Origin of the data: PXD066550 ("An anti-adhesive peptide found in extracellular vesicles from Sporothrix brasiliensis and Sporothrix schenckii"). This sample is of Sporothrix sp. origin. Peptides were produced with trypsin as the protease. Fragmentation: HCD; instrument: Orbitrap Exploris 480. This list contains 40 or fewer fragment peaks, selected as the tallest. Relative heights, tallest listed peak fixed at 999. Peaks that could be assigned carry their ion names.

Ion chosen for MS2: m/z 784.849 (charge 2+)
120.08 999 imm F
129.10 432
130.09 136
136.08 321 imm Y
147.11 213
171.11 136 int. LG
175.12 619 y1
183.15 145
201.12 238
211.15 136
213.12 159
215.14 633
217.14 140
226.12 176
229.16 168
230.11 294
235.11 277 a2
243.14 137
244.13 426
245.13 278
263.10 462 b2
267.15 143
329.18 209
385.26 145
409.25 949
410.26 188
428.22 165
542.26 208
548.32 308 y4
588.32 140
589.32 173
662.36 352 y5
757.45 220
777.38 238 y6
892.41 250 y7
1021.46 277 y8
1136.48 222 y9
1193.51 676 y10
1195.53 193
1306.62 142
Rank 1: FDLGDEDDNPYIR
Confidence: 99%
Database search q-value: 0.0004
Protein: DJ-1/PfpI domain-containing protein (SEUCBS140593_001370, A0ABP0AY33)
Residues: 189-201
Measured neutral mass: 1567.683 Da
Residues the ladder does not order: F1-D2, P10-I12